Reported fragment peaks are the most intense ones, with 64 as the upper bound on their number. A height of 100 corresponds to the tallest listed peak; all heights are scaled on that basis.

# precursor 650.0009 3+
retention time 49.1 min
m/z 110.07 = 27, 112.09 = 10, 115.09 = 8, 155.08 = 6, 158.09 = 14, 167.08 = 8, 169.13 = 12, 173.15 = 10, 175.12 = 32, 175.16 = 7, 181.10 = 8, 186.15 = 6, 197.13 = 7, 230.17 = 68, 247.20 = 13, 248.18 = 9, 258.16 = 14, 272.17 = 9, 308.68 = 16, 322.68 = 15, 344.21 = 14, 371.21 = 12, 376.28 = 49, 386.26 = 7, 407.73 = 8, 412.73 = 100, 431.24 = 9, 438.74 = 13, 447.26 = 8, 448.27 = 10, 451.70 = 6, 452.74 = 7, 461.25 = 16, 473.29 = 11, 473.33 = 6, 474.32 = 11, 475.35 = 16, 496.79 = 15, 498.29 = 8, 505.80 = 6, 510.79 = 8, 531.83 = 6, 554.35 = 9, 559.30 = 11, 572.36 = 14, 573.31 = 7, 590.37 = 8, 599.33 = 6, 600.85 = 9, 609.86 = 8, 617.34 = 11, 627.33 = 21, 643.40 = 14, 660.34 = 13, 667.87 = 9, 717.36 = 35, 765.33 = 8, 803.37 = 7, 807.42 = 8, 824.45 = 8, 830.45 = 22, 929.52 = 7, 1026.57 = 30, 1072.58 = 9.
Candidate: [TMT6plex]-EREPT[Phospho]PVLGSGAAAAGR (confidence 99%)
Calculated monoisotopic mass: 1946.9778 Da
Explained intensity: 52%
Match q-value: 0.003
Source protein: Lamina-associated polypeptide 2, isoform alpha (TMPO, P42166)
Species: Homo sapiens
Residues the ladder does not order: E1-R2, G11-G16
Annotated peaks:
imm R-NH3 112.09
y1-NH3 158.09
int PV-CO 169.13
y1 175.12
int PV 197.13
intact tag 230.17
b2(2+) 258.16
b3(2+) 322.68
b4(2+) 371.21
b5-H3PO4(2+) 412.73
b6-H3PO4(2+) 461.25
b2-NH3 498.29
b7-H3PO4(2+) 510.79
y7 573.31
parent-H3PO4(3+) 617.34
b3-NH3 627.33
y8 660.34
b11-H3PO4(2+) 667.87
y9 717.36
b5-H3PO4 824.45
y10 830.45
y11 929.52
y12 1026.57

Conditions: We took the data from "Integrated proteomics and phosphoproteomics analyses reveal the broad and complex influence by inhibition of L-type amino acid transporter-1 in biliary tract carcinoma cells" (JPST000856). Source species: Homo sapiens. Experimental condition: strain: HuCCT1; material: biliary tract cancer cells; extract: IMAC phosphopeptide enrichment. Cleaved with trypsin. MS/MS acquired on Q Exactive.